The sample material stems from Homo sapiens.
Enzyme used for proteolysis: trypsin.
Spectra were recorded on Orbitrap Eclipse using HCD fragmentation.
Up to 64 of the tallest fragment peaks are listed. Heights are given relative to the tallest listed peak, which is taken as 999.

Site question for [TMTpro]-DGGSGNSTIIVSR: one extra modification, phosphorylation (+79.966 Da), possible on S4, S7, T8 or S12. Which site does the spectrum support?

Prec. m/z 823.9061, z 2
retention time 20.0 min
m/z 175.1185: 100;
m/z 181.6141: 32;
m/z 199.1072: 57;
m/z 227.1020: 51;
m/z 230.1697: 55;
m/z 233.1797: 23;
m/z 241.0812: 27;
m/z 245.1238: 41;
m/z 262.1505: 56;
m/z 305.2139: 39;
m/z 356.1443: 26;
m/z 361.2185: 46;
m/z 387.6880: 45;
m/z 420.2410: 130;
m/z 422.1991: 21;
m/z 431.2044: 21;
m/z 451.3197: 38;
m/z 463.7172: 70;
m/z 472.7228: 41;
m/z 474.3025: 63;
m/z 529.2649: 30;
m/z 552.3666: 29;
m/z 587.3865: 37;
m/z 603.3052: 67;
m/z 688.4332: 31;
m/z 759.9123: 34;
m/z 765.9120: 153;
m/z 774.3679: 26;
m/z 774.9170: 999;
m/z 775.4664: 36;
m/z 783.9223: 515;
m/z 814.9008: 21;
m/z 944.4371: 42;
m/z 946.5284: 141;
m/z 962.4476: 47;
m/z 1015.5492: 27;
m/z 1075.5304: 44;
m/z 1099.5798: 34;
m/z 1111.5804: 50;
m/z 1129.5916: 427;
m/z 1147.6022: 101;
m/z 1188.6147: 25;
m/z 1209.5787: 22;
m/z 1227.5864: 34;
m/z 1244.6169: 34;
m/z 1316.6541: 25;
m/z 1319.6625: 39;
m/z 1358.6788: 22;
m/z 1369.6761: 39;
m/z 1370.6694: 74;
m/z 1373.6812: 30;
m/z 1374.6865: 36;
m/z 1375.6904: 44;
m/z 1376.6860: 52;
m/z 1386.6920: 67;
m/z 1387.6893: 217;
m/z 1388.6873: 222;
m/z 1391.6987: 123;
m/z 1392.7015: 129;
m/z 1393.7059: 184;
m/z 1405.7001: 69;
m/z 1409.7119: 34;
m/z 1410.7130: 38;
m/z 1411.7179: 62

The modification is located at S4, i.e. [TMTpro]-DGGS[Phospho]GNSTIIVSR. Fits S4, not S7: y7 at 775.4664 and y9 at 946.5284. Judged by y6 at 688.4332, y7 at 775.4664 and y9 at 946.5284, the fit is to S4 and not to T8. Localization to S4 is in line with y2 at 262.1505, y4 at 474.3025 and y9 at 946.5284; localization to S12 is not.

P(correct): 0.99
Fragment matches:
m/z 175.1185: y1 +R
m/z 262.1505: y2 +S
m/z 361.2185: y3 +V
m/z 474.3025: y4 +I
m/z 587.3865: y5 +I
m/z 688.4332: y6 +T
m/z 775.4664: y7 +S
m/z 946.5284: y9 +GN
m/z 420.2410: b1 +[TMTpro]-D
m/z 245.1238: y2-NH3
m/z 1015.5492: y10-H3PO4
m/z 1129.5916: y12-H3PO4
m/z 603.3052: b4-H3PO4
m/z 774.3679: b6-H3PO4
m/z 962.4476: b8-H3PO4
m/z 1075.5304: b9-H3PO4
m/z 1188.6147: b10-H3PO4
m/z 774.9170: prec-H3PO4 2+
m/z 814.9008: prec-H2O 2+
m/z 305.2139: cleaved tag